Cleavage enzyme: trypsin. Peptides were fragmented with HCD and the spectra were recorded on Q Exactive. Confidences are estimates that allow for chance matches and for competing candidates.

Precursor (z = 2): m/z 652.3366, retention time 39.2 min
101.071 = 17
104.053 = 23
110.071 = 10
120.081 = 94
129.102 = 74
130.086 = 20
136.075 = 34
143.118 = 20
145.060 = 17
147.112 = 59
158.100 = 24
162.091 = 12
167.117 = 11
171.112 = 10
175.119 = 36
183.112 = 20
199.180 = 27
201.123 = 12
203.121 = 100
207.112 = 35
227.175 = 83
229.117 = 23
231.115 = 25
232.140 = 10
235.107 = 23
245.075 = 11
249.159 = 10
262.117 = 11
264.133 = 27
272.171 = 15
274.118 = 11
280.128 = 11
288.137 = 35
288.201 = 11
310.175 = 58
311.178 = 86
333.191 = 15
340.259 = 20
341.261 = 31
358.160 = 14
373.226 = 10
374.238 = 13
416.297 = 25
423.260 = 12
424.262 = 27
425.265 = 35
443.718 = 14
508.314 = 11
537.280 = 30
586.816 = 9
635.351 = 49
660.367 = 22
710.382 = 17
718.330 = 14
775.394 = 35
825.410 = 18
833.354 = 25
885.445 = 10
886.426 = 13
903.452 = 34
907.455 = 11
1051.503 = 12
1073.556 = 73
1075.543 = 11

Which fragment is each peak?
* 175.119 = y1+ +R
* 288.201 = y2+ +I
* 416.297 = y3+ +K
* 660.367 = y5+ +ED
* 775.394 = y6+ +D
* 903.452 = y7+ +Q
* 1073.556 = y9+ +GL
* 537.280 = y9++
* 586.816 = y10++ +V
* 231.115 = b2+ +MV
* 288.137 = b3+ +G
* 885.445 = y7-H2O+
* 886.426 = y7-NH3+
* 443.718 = y7-NH3++
* 203.121 = a2+
* 101.071 = imm(Q)
* 104.053 = imm(M)

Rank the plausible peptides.
MVGLQDEDKIR (confident, 99%)

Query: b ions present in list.
b2 and b3.

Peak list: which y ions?
y1, y2, y3, y5, y6, y7, y9 and y10.